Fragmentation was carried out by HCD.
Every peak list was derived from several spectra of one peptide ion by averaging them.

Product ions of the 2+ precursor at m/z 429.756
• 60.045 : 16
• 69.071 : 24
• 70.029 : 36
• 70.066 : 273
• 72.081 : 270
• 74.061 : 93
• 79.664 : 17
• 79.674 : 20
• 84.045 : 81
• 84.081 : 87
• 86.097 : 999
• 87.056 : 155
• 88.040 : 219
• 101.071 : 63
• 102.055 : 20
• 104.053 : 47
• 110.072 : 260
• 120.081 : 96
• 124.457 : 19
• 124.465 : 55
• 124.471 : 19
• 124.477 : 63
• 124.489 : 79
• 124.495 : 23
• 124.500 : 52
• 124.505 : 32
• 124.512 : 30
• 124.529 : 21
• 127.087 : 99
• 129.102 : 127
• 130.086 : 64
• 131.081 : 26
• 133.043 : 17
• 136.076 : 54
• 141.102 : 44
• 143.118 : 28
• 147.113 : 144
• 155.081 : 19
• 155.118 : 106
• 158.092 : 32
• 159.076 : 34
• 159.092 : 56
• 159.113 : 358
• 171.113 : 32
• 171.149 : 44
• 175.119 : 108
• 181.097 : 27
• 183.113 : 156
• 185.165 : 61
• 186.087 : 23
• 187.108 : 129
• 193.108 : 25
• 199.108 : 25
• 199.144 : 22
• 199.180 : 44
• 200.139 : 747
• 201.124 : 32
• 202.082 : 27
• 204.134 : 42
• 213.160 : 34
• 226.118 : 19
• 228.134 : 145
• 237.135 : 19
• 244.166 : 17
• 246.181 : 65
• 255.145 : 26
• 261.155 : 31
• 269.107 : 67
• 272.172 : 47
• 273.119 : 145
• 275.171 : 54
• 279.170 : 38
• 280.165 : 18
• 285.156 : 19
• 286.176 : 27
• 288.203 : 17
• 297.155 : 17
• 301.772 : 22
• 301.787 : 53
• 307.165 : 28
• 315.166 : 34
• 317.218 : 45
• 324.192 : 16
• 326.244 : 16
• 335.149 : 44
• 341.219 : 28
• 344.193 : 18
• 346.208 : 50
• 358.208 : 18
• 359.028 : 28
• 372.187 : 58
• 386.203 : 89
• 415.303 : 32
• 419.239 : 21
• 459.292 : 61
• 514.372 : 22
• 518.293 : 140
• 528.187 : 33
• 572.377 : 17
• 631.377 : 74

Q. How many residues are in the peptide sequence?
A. 8 residues.

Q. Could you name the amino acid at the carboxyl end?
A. Lysine, K.

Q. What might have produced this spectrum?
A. NLISNAVK, firm

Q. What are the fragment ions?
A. 60.05 [imm. S], 72.08 [imm. V], 84.08 [imm. K-NH3], 86.10 [imm. L/I], 87.06 [a1], 129.10 [y1-H2O], 130.09 [y1-NH3], 147.11 [y1], 200.14 [a2], 228.13 [b2], 246.18 [y2], 273.12 [internal SNA], 285.16 [internal NAV], 297.16 [internal ISN-H2O], 315.17 [internal ISN], 317.22 [y3], 324.19 [b3-NH3], 341.22 [b3], 372.19 [internal SNAV], 386.20 [internal ISNA], 518.29 [y5], 631.38 [y6]

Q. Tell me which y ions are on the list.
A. y1, y2, y3, y5 and y6.